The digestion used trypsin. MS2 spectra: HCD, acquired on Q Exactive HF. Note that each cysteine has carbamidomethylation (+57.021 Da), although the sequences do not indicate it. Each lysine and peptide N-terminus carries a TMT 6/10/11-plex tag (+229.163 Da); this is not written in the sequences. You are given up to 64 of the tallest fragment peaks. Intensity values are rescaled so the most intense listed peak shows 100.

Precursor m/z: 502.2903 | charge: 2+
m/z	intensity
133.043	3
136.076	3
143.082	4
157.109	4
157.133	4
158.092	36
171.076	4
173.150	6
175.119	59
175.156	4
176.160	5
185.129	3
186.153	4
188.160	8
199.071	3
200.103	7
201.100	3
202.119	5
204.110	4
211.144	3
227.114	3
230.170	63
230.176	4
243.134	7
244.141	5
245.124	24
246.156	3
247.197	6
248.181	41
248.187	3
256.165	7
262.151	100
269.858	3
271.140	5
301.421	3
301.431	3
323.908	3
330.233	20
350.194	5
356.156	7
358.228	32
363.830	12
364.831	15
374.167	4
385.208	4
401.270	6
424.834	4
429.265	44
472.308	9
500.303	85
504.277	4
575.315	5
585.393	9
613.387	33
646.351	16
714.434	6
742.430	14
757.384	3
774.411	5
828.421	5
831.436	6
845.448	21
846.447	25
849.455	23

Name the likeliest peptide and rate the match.
QAALESR (prob. 99%)

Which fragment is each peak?
143.082 int. AA, 157.109 y1-H2O, 157.133 int. AL-CO, 158.092 y1-NH3, 175.119 y1, 185.129 int. AL, 230.170 whole tag, 243.134 int. LE, 244.141 y2-H2O, 245.124 y2-NH3, 256.165 int. AAL, 262.151 y2, 330.233 a1, 358.228 b1, 374.167 y3-NH3, 385.208 int. AALE, 401.270 a2, 429.265 b2, 472.308 a3, 500.303 b3, 504.277 y4, 575.315 y5, 585.393 a4, 613.387 b4, 646.351 y6, 714.434 a5, 742.430 b5

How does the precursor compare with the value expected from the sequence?
Using the theoretical m/z of 502.2903, one obtains an error of -0.1 ppm.